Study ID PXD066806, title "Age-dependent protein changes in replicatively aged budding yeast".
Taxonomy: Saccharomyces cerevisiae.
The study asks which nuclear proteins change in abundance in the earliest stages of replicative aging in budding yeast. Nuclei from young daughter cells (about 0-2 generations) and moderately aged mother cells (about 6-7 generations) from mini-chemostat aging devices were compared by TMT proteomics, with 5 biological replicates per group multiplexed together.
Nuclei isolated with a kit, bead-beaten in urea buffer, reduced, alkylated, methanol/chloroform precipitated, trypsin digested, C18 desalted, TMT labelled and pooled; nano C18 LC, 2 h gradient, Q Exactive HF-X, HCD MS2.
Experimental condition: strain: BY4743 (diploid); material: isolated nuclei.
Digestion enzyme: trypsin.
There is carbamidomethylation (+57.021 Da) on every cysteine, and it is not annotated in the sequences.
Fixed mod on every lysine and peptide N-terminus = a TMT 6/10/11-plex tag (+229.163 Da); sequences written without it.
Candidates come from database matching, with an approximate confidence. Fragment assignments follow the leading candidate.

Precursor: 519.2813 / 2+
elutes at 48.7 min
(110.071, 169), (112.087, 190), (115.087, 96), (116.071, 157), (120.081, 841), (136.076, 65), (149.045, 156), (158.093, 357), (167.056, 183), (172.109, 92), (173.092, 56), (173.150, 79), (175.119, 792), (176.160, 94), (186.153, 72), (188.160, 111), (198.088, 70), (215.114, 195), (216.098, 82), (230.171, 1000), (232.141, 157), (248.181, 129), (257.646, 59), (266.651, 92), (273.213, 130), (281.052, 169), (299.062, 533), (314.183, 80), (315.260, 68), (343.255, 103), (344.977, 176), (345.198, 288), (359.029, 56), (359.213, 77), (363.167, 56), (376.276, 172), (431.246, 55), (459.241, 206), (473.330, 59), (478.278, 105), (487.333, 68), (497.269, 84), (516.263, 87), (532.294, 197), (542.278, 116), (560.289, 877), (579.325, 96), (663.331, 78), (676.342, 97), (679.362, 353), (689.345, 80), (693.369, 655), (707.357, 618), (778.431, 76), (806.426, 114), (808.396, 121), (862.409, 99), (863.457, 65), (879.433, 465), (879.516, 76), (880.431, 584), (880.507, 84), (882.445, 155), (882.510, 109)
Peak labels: 175.119 [y(1) +R]; 232.141 [y(2) +G]; 478.278 [y(4) +FV]; 579.325 [y(5) +T]; 693.369 [y(6) +N]; 345.198 [b(1) +D]; 459.241 [b(2) +N]; 560.289 [b(3) +T]; 707.357 [b(4) +F]; 806.426 [b(5) +V]; 158.093 [y(1)-NH3]; 215.114 [y(2)-NH3]; 314.183 [y(3)-NH3]; 676.342 [y(6)-NH3]; 542.278 [b(3)-H2O]; 689.345 [b(4)-H2O]; 431.246 [a(2)]; 532.294 [a(3)]; 679.362 [a(4)]; 778.431 [a(5)]; 198.088 [int. NT-H2O]; 216.098 [int. NT]; 363.167 [int. NTF]; 112.087 [imm. R-NH3]; 120.081 [imm. F]; 230.171 [whole tag]
ID: DNTFVGR
P(correct): 0.99
Next best: none close
Chemical formula: C42[13C]4H73N12[15N]O14
Precursor mass error: -2.3 ppm
Backbone bonds with an ion: 6 of 6
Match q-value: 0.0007
Neutral mass: 1036.548 Da